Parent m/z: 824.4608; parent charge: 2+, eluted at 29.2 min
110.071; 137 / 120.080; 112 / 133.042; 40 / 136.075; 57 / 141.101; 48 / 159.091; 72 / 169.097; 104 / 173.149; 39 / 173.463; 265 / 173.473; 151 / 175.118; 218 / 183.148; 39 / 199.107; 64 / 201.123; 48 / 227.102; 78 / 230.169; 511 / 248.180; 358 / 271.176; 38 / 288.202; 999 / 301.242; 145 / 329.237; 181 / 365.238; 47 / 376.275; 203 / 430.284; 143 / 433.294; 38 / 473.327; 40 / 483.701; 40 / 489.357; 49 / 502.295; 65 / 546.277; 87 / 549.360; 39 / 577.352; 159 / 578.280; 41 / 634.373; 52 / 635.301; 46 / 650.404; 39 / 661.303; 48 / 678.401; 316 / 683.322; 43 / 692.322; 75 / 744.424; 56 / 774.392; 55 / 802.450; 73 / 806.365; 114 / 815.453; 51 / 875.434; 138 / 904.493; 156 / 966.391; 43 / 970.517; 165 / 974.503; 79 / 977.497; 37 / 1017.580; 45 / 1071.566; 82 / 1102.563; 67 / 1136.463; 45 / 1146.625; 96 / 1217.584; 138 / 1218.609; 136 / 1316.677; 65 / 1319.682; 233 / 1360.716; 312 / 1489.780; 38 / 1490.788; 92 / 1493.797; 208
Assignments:
120.080,imm F
175.118,y1
199.107,int(TP)
227.102,int(PE)
230.169,tag ion
271.176,y2-NH3
288.202,y2
301.242,a1
329.237,b1
430.284,b2
502.295,y4
549.360,a3
577.352,b3
650.404,a4
678.401,b4
683.322,int(PEIEVD)
744.424,y6
815.453,prec-H2O++
904.493,b6
970.517,y8
1017.580,b7
1071.566,y9
1146.625,b8
1319.682,y11
1360.716,b10
Proposed peptide: (tmt)-VTFTPEIEVDIR
Reliability: 0.99
Modified residues: a TMT 6/10/11-plex tag on the N-terminus
Elemental formula: C72[13C]4H123N16[15N]O23
Bond coverage: 9 of 11
Protein's organism: Chaetomium thermophilum

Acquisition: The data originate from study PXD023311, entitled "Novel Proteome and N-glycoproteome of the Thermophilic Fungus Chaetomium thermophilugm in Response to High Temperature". The sample was sourced from Thermochaetoides thermophila. Sample conditions: strain: CGMCC 3.17990; material: mycelium; medium: CCM medium; time: 3 days growth; temperature: 30, 50 and 55 °C mixed in one TMT set; fraction: 14. Proteins were cut into peptides with trypsin. For these measurements the instrument was Q Exactive Plus and fragmentation was done by HCD.